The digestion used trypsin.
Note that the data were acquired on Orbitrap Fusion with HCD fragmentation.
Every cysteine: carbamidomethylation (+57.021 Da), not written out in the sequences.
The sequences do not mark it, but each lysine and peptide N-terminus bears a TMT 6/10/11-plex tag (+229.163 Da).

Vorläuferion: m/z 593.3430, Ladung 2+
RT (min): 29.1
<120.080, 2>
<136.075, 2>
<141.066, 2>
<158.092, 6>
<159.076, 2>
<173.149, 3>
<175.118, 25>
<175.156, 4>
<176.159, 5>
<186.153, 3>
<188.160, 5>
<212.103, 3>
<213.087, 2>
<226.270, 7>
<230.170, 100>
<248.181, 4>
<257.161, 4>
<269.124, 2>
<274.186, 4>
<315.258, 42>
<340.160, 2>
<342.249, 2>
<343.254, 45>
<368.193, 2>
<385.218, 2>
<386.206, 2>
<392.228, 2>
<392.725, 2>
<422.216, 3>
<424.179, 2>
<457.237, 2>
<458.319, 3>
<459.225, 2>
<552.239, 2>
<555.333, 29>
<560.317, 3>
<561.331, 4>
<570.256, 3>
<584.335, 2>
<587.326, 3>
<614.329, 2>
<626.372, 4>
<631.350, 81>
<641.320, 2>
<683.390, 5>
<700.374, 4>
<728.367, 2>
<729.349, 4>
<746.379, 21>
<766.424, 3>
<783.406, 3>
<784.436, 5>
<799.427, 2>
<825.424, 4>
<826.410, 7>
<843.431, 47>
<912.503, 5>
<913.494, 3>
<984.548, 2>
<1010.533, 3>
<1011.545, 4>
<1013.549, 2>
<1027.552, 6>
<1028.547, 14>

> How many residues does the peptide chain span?
9 residues in total.

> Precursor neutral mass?
1184.671 Da [(m/z − 1.00728) × 2].

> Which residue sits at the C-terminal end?
R (arginine).

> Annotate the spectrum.
175.118 (y1); 274.186 (y2); 560.317 (y5); 631.350 (y6); 746.379 (y7); 843.431 (y8); 422.216 (y8 2+); 343.254 (b1); 555.333 (b3); 626.372 (b4); 683.390 (b5); 784.436 (b6); 912.503 (b7); 158.092 (y1-NH3); 257.161 (y2-NH3); 385.218 (y3-NH3); 614.329 (y6-NH3); 728.367 (y7-H2O); 729.349 (y7-NH3); 825.424 (y8-H2O); 826.410 (y8-NH3); 766.424 (b6-H2O); 315.258 (a1); 584.335 (parent-H2O 2+); 141.066 (int GT-H2O); 159.076 (int GT); 213.087 (int PN(deam)); 230.170 (tag ion)

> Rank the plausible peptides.
  LPN(deam)AGTQVR | 99%

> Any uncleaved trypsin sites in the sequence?
None.

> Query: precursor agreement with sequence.
The calculated m/z equals 593.3431; accordingly, the error equals -0.2 ppm.

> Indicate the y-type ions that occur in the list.
y1, y2, y5, y6, y7 and y8.

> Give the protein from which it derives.
Integrin alpha-6 (ITGA6, P23229), residues 1029 to 1037.